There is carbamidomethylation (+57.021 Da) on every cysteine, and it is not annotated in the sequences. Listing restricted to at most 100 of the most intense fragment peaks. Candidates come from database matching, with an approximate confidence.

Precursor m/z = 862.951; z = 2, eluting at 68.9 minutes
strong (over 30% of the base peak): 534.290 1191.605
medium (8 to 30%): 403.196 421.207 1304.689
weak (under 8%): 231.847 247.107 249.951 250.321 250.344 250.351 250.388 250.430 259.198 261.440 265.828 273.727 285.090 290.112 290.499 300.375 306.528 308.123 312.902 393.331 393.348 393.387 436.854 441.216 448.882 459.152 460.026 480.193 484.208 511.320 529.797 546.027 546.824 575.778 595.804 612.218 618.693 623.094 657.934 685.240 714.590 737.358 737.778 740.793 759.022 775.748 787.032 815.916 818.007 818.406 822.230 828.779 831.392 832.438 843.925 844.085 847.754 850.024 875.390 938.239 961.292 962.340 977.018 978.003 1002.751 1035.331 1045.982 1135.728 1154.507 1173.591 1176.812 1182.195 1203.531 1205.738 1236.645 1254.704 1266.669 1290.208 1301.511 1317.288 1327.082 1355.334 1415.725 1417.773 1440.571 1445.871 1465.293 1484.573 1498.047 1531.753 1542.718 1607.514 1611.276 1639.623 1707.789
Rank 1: [Carbamyl]-YTLLPYLYTLMYK
Estimated probability: 90%
Other candidates: none in contention
Chemical formula: C85H125N15O21S; Monoisotopic mass: 1723.8895 Da; Explained intensity: 57%; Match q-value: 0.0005; Protein: Sucrase-isomaltase, intestinal (Mgam, A0A571BF69); Species: Mus musculus; Stretches of unproven order: Y1-T2, P5-L7, Y8-L10, Y12-K13
Labelled peaks:
441.216	y3
818.406	y6
1191.605	y9
1304.689	y10
1417.773	y11
308.123	b2
421.207	b3
534.290	b4
1415.725	b11
1173.591	y9-H2O
290.112	b2-H2O
403.196	b3-H2O
1266.669	b10-H2O

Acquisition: Digestion of the proteins employed trypsin. Note that the data were acquired on LTQ Orbitrap with CID fragmentation.